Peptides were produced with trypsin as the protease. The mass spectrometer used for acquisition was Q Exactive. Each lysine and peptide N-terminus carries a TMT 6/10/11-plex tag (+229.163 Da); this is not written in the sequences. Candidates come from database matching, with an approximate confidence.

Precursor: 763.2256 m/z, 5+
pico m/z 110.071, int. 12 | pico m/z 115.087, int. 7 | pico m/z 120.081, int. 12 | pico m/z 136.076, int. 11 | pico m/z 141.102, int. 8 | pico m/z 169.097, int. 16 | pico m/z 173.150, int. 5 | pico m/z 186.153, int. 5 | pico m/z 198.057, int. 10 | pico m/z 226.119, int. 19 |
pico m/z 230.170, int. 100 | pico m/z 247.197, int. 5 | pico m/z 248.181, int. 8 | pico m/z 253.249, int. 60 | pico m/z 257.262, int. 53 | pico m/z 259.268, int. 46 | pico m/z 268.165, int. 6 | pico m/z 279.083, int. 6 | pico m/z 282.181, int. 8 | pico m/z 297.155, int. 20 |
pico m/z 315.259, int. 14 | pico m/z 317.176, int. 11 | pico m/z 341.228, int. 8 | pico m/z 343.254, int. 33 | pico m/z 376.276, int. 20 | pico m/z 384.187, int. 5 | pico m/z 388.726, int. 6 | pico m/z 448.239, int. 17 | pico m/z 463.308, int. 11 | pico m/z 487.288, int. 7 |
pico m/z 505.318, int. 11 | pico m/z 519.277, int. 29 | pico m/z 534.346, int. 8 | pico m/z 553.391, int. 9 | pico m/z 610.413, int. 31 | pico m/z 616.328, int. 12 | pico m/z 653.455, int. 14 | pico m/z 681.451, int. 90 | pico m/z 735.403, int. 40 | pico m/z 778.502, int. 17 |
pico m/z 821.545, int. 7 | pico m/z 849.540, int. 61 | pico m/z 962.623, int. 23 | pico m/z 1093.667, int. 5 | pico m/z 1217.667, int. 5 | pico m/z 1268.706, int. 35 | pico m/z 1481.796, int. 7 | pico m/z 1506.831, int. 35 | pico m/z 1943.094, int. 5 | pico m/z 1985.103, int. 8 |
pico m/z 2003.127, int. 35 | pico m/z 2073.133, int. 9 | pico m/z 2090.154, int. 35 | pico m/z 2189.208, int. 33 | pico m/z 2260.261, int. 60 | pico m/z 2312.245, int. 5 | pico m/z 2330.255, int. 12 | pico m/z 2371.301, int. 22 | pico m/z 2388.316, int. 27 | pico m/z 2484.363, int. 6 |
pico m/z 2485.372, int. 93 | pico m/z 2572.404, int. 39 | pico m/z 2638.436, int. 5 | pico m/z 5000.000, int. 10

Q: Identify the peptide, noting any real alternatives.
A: LPLGAPALMM[Oxidation]SPQAVSPGLVRPDLLHERDEK
Estimated confidence: very likely
Not ruled out: LPLGAPALM[Oxidation]MSPQAVSPGLVRPDLLHERDEK (long shot)

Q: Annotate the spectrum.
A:
230.170  whole tag
2485.372  y20+
681.451  b5+
849.540  b7+
2260.261  y18+
2572.404  y21+
2090.154  y16+
2003.127  y15+
1268.706  y8+
343.254  b1+
2189.208  y17+
610.413  b4+
2388.316  y19+
962.623  b8+
2371.301  y19-NH3+
297.155  PQA internal
376.276  y1+
226.119  PQ internal
778.502  b6+
169.097  AP internal
653.455  a5+
315.259  a1+
110.071  imm. H
505.318  y2+
2073.133  y16-NH3+
553.391  b3+
141.102  AP-CO internal
282.181  PAL internal
1985.103  y15-H2O+
821.545  a7+
388.726  y4++
279.083  MM[Oxidation] internal
268.165  PLG internal
1093.667  b9+
384.187  SPQA internal

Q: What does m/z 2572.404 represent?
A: Assignment for m/z 2572.404: y21+, i.e. the last 21 residues (SPQAVSPGLVRPDLLHERDEK), charge 1+.

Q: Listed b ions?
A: b1, b3, b4, b5, b6, b7, b8 and b9.

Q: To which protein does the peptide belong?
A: Oil body-associated protein 2A (KIW84_015179, A0A9D5BQ22, Pisum sativum), residues 165 to 195.